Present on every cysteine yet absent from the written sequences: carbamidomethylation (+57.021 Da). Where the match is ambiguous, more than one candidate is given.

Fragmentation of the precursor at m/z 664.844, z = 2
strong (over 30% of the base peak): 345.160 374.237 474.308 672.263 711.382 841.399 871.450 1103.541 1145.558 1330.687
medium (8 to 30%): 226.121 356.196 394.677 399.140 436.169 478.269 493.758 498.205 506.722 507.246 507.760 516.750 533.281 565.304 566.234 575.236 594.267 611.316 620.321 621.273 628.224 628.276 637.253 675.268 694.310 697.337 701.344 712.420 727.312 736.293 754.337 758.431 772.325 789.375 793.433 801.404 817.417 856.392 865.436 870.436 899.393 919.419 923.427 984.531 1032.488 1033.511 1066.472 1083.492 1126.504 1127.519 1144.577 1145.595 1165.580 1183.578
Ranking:
  AICLCHTVQVK (confidence 99%)
Mods: only the fixed ones
Molecular formula: C56H97N17O16S2
Theoretical neutral mass: 1327.6741 Da
Share of listed intensity explained: 21%
Bond coverage: 6 of 10
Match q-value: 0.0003
Precursor neutral mass: 1327.673 Da
Identified fragments: 345.160 = b3, 374.237 = y3, 620.321 = y10-H2O++, 856.392 = b7, 871.450 = y7, 984.531 = y8, 1066.472 = b9-NH3, 1083.492 = b9, 1127.519 = y9-NH3, 1144.577 = y9

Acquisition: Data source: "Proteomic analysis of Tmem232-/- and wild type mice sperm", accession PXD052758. Taxon: Mus musculus. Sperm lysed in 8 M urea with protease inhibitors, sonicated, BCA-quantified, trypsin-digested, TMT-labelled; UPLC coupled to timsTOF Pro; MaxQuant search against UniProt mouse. The protein sample was treated with trypsin for digestion. Instrument of acquisition: timsTOF Pro. The software merged each recognised isotope cluster into one peak at charge 1.